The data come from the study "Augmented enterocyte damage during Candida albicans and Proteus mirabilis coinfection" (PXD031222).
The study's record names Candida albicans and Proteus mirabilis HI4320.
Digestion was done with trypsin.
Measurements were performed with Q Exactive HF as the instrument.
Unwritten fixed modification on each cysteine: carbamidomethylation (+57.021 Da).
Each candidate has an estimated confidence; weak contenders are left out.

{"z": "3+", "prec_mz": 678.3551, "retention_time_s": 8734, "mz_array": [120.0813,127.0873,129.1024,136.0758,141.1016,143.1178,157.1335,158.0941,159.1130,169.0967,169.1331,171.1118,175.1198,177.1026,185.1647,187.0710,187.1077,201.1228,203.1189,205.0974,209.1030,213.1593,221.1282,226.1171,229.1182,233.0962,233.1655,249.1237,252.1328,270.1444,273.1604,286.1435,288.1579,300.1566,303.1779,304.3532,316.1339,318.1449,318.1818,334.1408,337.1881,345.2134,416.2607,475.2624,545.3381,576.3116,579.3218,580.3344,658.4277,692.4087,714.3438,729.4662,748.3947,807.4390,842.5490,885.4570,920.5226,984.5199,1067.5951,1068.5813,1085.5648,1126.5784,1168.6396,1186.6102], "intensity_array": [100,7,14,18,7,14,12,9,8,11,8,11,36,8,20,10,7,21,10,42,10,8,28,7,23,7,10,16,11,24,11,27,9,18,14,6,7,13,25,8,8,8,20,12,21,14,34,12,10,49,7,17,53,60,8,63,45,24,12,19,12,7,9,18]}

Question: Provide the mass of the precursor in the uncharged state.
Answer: Mass (neutral) 2032.043 Da, computed as (m/z − 1.00728) × 3.

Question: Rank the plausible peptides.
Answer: FGIVEGLMTTVHATTATQR
Assignment confidence: confident

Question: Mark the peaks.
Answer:
* 175.1198 = y1
* 303.1779 = y2
* 475.2624 = y4
* 576.3116 = y5
* 748.3947 = y7
* 885.4570 = y8
* 984.5199 = y9
* 1085.5648 = y10
* 1186.6102 = y11
* 205.0974 = b2
* 318.1818 = b3
* 158.0941 = y1-NH3
* 177.1026 = a2
* 300.1566 = internal-EGL
* 316.1339 = internal-MTT-H2O
* 334.1408 = internal-MTT
* 120.0813 = F immonium
Probable co-eluting peptide: VSTFLDIYIQR, charge 2, m/z 677.87; its peaks: b2 187.1077, b3 288.1579, y3 416.2607, y4 579.3218, y5 692.4087, y6 807.4390, y7 920.5226, y8 1067.5951, y9 1168.6396